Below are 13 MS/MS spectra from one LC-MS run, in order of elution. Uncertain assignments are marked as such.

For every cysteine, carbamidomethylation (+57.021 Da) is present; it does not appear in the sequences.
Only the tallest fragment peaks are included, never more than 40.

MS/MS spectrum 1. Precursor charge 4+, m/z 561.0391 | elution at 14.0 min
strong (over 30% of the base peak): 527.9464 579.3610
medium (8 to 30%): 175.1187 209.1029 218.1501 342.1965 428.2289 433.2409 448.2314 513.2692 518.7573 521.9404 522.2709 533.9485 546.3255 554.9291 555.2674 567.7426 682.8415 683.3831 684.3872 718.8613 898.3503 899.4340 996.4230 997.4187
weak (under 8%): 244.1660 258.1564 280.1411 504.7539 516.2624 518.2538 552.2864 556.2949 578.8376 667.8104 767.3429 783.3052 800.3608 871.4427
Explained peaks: 175.1187 y1 +R, 579.3610 y5, 578.8376 y10^2+, 209.1029 b2 +HA, 280.1411 b3 +A, 448.2314 b5 +PA, 554.9291 b16^3+, 555.2674 b16^3+ iso1
Call: HAAPAPSAKSS(ph)PSKHQPPPIR
Confidence: 0.50
Also possible: HAAPAPS(ph)AKSSPSKHQPPPIR, 0.20; HAAPAPSAKS(ph)SPSKHQPPPIR, 0.15
Too few site-determining ions to place the modification firmly.
Species: Mus musculus

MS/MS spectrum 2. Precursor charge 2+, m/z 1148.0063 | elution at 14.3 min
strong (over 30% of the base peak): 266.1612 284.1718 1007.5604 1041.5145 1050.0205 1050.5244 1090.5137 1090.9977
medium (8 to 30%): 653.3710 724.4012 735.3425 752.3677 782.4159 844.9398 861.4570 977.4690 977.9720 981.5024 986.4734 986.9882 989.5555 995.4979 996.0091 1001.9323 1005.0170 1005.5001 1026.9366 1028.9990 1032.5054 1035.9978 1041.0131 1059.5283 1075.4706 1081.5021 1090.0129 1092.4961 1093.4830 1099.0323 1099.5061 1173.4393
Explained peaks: 284.1718 y2 +HK, 653.3710 y5 +QQL, 782.4159 y6 +E, 1007.5604 y8 +PK, 266.1612 y2-H2O, 989.5555 y8-H2O, 1075.4706 y17-NH3^2+, 752.3677 b7-H3PO4, 1099.0323 precursor-H3PO4^2+
Call: QEATPRS(ph)PCT(ph)PKEQQLHK
Confidence: 0.55
Also possible: QEAT(ph)PRSPCT(ph)PKEQQLHK, 0.30
Too few site-determining ions to place the modification firmly.
Species: Mus musculus

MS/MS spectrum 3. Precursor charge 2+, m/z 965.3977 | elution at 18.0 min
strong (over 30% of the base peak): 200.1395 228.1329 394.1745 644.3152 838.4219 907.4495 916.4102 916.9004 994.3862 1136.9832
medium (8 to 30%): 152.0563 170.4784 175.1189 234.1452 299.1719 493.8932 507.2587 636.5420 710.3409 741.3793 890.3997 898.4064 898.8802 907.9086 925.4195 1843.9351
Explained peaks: 234.1452 y2 +SK, 394.1745 y3 +C, 507.2587 y4 +L, 644.3152 y5 +H, 838.4219 y7 +PP, 907.4495 y8-H3PO4, 994.3862 b11-H3PO4, 916.4102 precursor-H3PO4^2+
Call: GTEDGSGSPHS(ph)PPHLCSK
Confidence: 0.65
Also possible: GTEDGSGS(ph)PHSPPHLCSK, 0.20
Too few site-determining ions to place the modification firmly.
Species: Mus musculus

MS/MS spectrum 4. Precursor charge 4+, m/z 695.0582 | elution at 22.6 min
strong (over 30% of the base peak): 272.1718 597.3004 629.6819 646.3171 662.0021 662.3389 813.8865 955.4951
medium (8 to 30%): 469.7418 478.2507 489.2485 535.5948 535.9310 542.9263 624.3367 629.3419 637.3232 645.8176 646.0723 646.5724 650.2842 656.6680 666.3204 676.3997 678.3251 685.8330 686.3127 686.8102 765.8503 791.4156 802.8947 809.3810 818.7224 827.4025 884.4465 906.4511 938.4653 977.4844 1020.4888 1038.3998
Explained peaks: 676.3997 y6, 791.4156 y7 +D, 906.4511 y8 +D, 977.4844 y9 +A, 489.2485 y9^2+, 884.4465 b8, 955.4951 b9 +A, 478.2507 b9^2+, 938.4653 b9-NH3, 469.7418 b9-NH3^2+, 686.8102 b13-NH3^2+
Call: KTARPNSEAPLS(ph)GS(ph)EDADDSNKLSK
Confidence: 0.90
Calculated monoisotopic mass: 2776.1954 Da | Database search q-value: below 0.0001 | Species: Mus musculus | Order not fixed by the main ion series: K1-E8, P10-D16, S20-K25

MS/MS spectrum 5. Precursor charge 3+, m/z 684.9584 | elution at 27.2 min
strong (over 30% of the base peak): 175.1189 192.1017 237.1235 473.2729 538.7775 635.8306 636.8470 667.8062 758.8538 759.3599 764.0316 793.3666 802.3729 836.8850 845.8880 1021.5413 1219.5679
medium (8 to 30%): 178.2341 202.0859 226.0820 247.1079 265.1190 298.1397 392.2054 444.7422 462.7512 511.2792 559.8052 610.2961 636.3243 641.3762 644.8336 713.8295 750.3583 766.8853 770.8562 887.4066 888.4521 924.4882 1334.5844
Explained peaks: 473.2729 y4, 444.7422 y7^2+ +CRV, 1219.5679 y10 +SED, 610.2961 y10^2+, 1334.5844 y11 +D, 667.8062 y11^2+, 265.1190 b2 +YT, 758.8538 y13-H3PO4^2+, 802.3729 y14-H3PO4^2+, 845.8880 y15-H3PO4^2+, 247.1079 b2-H2O, 237.1235 a2, 759.3599 y13-H3PO4^2+ iso1
Call: YTSSS(ph)LDSEDCRVPTQK
Confidence: 0.75
Also possible: YTSS(ph)SLDSEDCRVPTQK, 0.10
Too few site-determining ions to place the modification firmly.
Species: Mus musculus

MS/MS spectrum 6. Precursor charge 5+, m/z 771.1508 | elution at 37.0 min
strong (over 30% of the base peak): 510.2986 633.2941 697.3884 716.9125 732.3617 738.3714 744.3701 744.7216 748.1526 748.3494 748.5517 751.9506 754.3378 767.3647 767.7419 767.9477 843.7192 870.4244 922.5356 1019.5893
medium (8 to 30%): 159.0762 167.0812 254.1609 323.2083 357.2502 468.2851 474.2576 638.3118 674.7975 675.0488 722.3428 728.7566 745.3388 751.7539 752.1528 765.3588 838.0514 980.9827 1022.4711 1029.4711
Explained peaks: 357.2502 y3 +PLK, 697.3884 y6 +PDQ, 922.5356 y8 +PK, 1019.5893 y9 +P, 510.2986 y9^2+, 716.9125 y13^2+, 838.0514 y21^3+, 745.3388 y31^5+, 468.2851 y4-NH3, 767.7419 precursor-NH3^5+, 323.2083 int(KPP), 767.9477 precursor-NH3^5+ iso1
Call: ESEKS(ph)LENETLNKEEDCHS(ph)PTSKPPKPDQPLK
Confidence: 0.20
Also possible: ES(ph)EKSLENETLNKEEDCHS(ph)PTSKPPKPDQPLK, 0.15; ES(ph)EKS(ph)LENETLNKEEDCHSPTSKPPKPDQPLK, 0.05; ESEKSLENET(ph)LNKEEDCHS(ph)PTSKPPKPDQPLK, 0.05
Too few site-determining ions to place the modification firmly.

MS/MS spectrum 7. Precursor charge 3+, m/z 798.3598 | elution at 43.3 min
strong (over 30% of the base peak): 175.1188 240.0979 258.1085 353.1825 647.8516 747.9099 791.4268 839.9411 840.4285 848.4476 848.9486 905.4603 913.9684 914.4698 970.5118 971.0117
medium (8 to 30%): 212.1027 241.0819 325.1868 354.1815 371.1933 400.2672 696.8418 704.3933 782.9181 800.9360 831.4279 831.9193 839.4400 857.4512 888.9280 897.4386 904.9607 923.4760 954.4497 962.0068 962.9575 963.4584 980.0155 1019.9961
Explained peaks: 175.1188 y1 +R, 400.2672 y3 +PK, 258.1085 b2 +EQ, 371.1933 b3 +L, 696.8418 y13-H3PO4^2+, 840.4285 y16-H3PO4^2+, 897.4386 y17-H3PO4^2+, 962.9575 y18-H3PO4^2+, 240.0979 b2-H2O, 241.0819 b2-NH3, 353.1825 b3-H2O, 963.4584 y18-H3PO4^2+ iso1
Call: EQLMNSSLGSGTAS(ph)LRS(ph)NPKR
Confidence: 0.20
Also possible: EQLMNSSLGS(ph)GTASLRS(ph)NPKR, 0.15; EQLMNSSLGS(ph)GTAS(ph)LRSNPKR, 0.15; EQLMNSSLGS(ph)GT(ph)ASLRSNPKR, 0.10
Too few site-determining ions to place the modification firmly.

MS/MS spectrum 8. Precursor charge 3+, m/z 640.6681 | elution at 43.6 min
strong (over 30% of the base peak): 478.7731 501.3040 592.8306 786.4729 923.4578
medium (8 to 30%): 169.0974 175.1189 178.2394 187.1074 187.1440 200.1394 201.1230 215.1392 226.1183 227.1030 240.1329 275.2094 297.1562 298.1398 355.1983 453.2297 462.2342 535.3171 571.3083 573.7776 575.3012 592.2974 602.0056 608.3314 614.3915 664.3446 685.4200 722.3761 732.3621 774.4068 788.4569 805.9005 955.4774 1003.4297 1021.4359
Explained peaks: 275.2094 y2 +KK, 501.3040 y4 +PE, 614.3915 y5 +I, 685.4200 y6 +A, 786.4729 y7 +T, 215.1392 b2 +LT, 1021.4359 b9, 592.8306 y11-NH3^2+, 923.4578 b9-H3PO4, 1003.4297 b9-H2O, 462.2342 b9-H3PO4^2+, 774.4068 b15-H3PO4^2+, 187.1440 a2, 201.1230 int(LS), 227.1030 int(PE), 355.1983 int(PEK)
Call: LTHS(ph)LSTSNITAIPEKK
Confidence: 0.30
Also possible: LTHSLS(ph)TSNITAIPEKK, 0.25; LTHSLSTS(ph)NITAIPEKK, 0.25; LTHSLST(ph)SNITAIPEKK, 0.15
Too few site-determining ions to place the modification firmly.
Species: Mus musculus

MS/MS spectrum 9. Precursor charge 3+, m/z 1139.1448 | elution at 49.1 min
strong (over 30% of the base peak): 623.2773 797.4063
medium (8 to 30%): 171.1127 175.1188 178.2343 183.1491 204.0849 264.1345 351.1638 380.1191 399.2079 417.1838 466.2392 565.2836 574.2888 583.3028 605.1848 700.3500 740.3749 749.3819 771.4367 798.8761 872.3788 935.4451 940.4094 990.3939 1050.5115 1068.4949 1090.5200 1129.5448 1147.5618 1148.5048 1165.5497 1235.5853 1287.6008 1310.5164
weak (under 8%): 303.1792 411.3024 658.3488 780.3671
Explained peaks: 175.1188 y1 +R, 303.1792 y2 +Q, 466.2392 y3 +Y, 700.3500 y5 +PH, 797.4063 y6 +P, 399.2079 y6^2+, 1148.5048 y9 +PSS(ph), 623.2773 y10^2+ +P, 605.1848 b5, 990.3939 b8 +KQE, 780.3671 y6-NH3, 1050.5115 y9-H3PO4, 1147.5618 y10-H3PO4, 574.2888 y10-H3PO4^2+, 417.1838 int(SPTM)
Call: MDNEDKQETQSPTMSPLAS(ph)PPSS(ph)PPHYQR
Confidence: 0.35
Also possible: MDNEDKQETQSPTMS(ph)PLASPPSS(ph)PPHYQR, 0.20; MDNEDKQETQS(ph)PTMSPLASPPSS(ph)PPHYQR, 0.20
Too few site-determining ions to place the modification firmly.

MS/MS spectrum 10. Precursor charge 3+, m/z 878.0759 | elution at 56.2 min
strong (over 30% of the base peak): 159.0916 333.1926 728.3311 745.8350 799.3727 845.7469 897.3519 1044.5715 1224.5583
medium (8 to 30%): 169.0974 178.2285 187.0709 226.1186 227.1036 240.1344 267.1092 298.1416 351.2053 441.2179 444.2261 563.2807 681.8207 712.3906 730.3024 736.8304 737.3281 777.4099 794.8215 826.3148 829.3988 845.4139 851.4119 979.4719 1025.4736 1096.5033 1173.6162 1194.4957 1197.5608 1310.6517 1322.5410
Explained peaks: 333.1926 y2 +WK, 563.2807 y4 +TE, 777.4099 y6 +TI, 1044.5715 y9 +PGI, 1173.6162 y10 +E, 1310.6517 y11 +H, 826.3148 b7, 897.3519 b8 +A, 1194.4957 b11 +PEA, 1322.5410 b12 +Q, 730.3024 b13^2+ +H, 794.8215 b14^2+ +E, 444.2261 y3-H2O, 441.2179 b4-H3PO4, 728.3311 b7-H3PO4, 799.3727 b8-H3PO4, 1025.4736 b10-H3PO4, 1096.5033 b11-H3PO4, 1224.5583 b12-H3PO4, 745.8350 b14-H3PO4^2+, 845.4139 precursor-H3PO4^3+, 169.0974 int(AP), 187.0709 int(AD), 227.1036 int(PE), 267.1092 int(HE), 298.1416 int(APE), 159.0916 immonium W, 845.7469 precursor-H3PO4^3+ iso1
Call: RQSS(ph)TADAPEAQHEPGITITEWK
Confidence: 0.50
Also possible: RQS(ph)STADAPEAQHEPGITITEWK, 0.35; RQSST(ph)ADAPEAQHEPGITITEWK, 0.15
Too few site-determining ions to place the modification firmly.
Species: Mus musculus

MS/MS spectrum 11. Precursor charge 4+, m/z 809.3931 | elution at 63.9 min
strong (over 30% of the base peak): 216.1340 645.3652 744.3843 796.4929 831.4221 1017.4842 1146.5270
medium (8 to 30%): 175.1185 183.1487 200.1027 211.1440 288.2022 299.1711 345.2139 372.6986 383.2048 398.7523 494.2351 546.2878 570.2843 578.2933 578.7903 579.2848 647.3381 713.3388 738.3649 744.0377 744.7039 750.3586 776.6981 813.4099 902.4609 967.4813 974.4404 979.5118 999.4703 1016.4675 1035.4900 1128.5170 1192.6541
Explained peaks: 345.2139 y3 +PTK, 796.4929 y7, 398.7523 y7^2+, 645.3652 y13^2+, 200.1027 b3 +GAA, 570.2843 b7
Call: GAAAADLLSSS(ph)PESQHGGTQPPGGGQPLLQPTK
Confidence: 0.30
Also possible: GAAAADLLS(ph)SSPESQHGGTQPPGGGQPLLQPTK, 0.10; GAAAADLLSS(ph)SPESQHGGTQPPGGGQPLLQPTK, 0.10; GAAAADLLSSSPES(ph)QHGGTQPPGGGQPLLQPTK, 0.05
Too few site-determining ions to place the modification firmly.

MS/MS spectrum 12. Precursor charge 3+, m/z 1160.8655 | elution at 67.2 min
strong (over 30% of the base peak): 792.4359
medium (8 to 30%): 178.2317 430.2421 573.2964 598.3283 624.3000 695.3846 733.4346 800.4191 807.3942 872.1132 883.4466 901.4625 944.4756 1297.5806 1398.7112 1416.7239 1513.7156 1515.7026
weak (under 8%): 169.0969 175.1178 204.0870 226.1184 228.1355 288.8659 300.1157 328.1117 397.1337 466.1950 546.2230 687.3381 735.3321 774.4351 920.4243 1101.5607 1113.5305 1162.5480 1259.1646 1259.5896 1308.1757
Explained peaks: 175.1178 y1 +R, 430.2421 y4 +PAS, 598.3283 y6 +PA, 695.3846 y7 +P, 792.4359 y8 +P, 1513.7156 y15, 687.3381 b7, 800.4191 b8 +L, 901.4625 b9 +T, 1113.5305 b11 +PD, 774.4351 y8-H2O, 169.0969 b2-NH3, 883.4466 b9-H2O, 1297.5806 b13-H3PO4, 328.1117 int(PDD)
Call: KGTTPSDLTPDDS(ph)PLQSFPAS(ph)PTSTPPPAPASR
Confidence: 0.25
Also possible: KGTTPSDLTPDDS(ph)PLQSFPASPTST(ph)PPPAPASR, 0.25; KGTTPSDLTPDDS(ph)PLQSFPASPTS(ph)TPPPAPASR, 0.10; KGTTPSDLTPDDS(ph)PLQSFPASPT(ph)STPPPAPASR, 0.05
Too few site-determining ions to place the modification firmly.

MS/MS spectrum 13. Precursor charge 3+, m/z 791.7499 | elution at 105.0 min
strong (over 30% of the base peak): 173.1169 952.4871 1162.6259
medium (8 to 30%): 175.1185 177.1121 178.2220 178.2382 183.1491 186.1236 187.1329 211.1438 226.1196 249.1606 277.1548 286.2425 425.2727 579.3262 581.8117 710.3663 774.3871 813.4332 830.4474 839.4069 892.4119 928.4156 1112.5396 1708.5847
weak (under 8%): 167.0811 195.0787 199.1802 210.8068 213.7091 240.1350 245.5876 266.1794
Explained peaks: 175.1185 y1 +R, 579.3262 y5, 710.3663 y6 +M, 839.4069 y7 +E, 952.4871 y8 +L, 1162.6259 y10 +PL, 581.8117 y10^2+, 928.4156 b9, 1112.5396 b11 +IA, 830.4474 b9-H3PO4, 183.1491 int(PL-CO), 211.1438 int(PL)
Call: LSTS(ph)PPPPAIAVPLLEMGFSLR
Confidence: 0.65
Also possible: LS(ph)TSPPPPAIAVPLLEMGFSLR, 0.15; LST(ph)SPPPPAIAVPLLEMGFSLR, 0.10
Too few site-determining ions to place the modification firmly.
Species: Mus musculus

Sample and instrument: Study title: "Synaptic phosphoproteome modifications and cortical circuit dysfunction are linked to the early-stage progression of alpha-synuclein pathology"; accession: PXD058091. The origin of the sample is Mus musculus. Conditions of this sample: strain: C57; material: sensorimotor cortex homogenate; treatment: monomeric alpha-synuclein (control); time: 3 months post-injection; extract: phosphopeptide enrichment (PolyMAC). Protease for the digest: trypsin. Instrument and fragmentation method: Orbitrap Fusion Lumos, HCD.